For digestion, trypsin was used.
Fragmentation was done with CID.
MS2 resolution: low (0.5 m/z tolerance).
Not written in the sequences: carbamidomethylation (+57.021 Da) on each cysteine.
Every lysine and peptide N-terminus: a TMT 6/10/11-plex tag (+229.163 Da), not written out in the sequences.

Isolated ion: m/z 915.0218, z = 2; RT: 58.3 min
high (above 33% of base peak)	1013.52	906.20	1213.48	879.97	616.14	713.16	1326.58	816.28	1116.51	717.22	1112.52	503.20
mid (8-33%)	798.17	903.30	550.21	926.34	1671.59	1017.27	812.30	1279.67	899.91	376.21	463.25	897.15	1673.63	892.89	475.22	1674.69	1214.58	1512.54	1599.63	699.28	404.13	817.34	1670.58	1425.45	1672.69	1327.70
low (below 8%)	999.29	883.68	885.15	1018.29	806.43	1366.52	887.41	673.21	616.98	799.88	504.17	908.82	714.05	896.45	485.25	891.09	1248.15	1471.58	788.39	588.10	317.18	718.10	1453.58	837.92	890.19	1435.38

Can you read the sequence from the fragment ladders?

Converting the precursor at m/z 915.0218 (2+) to neutral mass gives 1828.029 Da.

The y series is read from the C-terminus and starts from water plus a proton (19.018):
y2 463.25: +444.23 = possibly K(+229.16) + S
y3 550.21: +86.96 = S
y4 713.16: +162.95 = Y
y5 812.30: +99.14 = V
y6 926.34: +114.04 = N
y7 1013.52: +87.18 = S
y8 1112.52: +99.00 = V
y9 1213.48: +100.96 = T
y10 1326.58: +113.10 = L/I
y11 1425.45: +98.87 = V
y12 1512.54: +87.09 = S
From the end of the y ladder to the whole peptide (MH+): 316.50 = S with the terminal +229.16

Stepping through the b ions from the N-terminus, beginning from a proton (1.007):
b1 317.18: +316.17 = S with the terminal +229.16
b2 404.13: +86.95 = S
b3 503.20: +99.07 = V
b4 616.14: +112.94 = L/I
b5 717.22: +101.08 = T
b6 816.28: +99.06 = V
b7 903.30: +87.02 = S
b8 1017.27: +113.97 = N
b9 1116.51: +99.24 = V
b10 1279.67: +163.16 = Y
b11 1366.52: +86.85 = S
b12 1453.58: +87.06 = S
From the last b ion to the whole peptide (MH+, less water): 357.45 = K(+229.16)

Result: SSVLTVSNVYSSK, 1828.035 Da (calculated). The mass differences alone cannot distinguish L from I.

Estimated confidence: very high
Peak labels: {"317.18": "b1", "376.21": "y1 or a2", "404.13": "b2", "463.25": "y2", "475.22": "a3", "485.25": "b3-18", "503.20": "b3", "504.17": "b3 isotope", "550.21": "y3", "588.10": "a4", "616.14": "b4", "616.98": "b4 isotope", "699.28": "b5-18", "713.16": "y4", "714.05": "y4 isotope", "717.22": "b5", "718.10": "b5 isotope", "788.39": "a6", "798.17": "b6-18", "812.30": "y5", "816.28": "b6", "817.34": "b6 isotope", "903.30": "b7", "906.20": "p-18^2+", "926.34": "y6", "999.29": "b8-18", "1013.52": "y7", "1017.27": "b8", "1018.29": "b8 isotope", "1112.52": "y8", "1116.51": "b9", "1213.48": "y9", "1214.58": "y9 isotope", "1279.67": "b10", "1326.58": "y10", "1327.70": "y10 isotope", "1366.52": "b11", "1425.45": "y11", "1453.58": "b12", "1512.54": "y12"}